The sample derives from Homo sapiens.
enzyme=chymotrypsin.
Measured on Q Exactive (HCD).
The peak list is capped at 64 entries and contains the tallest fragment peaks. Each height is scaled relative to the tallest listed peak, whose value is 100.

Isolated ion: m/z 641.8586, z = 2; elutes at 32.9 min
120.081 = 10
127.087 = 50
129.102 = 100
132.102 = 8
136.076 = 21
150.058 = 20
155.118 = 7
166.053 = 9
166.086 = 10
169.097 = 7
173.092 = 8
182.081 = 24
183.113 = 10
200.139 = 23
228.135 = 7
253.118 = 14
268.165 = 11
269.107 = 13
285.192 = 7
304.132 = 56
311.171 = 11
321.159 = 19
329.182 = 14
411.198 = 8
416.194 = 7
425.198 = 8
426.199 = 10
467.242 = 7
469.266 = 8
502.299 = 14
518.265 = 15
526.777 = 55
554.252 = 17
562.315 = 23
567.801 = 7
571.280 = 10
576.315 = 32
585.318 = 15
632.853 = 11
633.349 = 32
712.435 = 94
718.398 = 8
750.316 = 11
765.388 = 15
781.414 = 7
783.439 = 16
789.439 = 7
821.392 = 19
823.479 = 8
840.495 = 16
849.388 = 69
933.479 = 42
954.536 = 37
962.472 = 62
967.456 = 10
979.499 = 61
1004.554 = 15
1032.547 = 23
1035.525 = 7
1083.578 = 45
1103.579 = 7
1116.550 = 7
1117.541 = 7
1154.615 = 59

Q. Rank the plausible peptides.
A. KAENQPIRDVL
Probability correct: 99%

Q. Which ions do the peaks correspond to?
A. y1 = 132.102, b2-NH3 = 183.113, b2 = 200.139, b3-H2O = 311.171, b3 = 329.182, b4-NH3 = 426.199, b8(2+) = 469.266, y4 = 502.299, b9-NH3(2+) = 518.265, b9(2+) = 526.777, b5-NH3 = 554.252, b10-NH3(2+) = 567.801, b5 = 571.280, b10(2+) = 576.315, p-H2O(2+) = 632.853, p-NH3(2+) = 633.349, y6 = 712.435, b7 = 781.414, y7 = 840.495, y8 = 954.536, b9-NH3 = 1035.525, y9 = 1083.578, y10 = 1154.615

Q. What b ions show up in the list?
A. b2, b3, b5, b7, b8, b9 and b10.

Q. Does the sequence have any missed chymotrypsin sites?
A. There are none.

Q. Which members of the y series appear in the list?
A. y1, y4, y6, y7, y8, y9 and y10.

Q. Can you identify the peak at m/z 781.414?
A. The peak at m/z 781.414 belongs to b7, i.e. the first 7 residues (KAENQPI), charge 1+.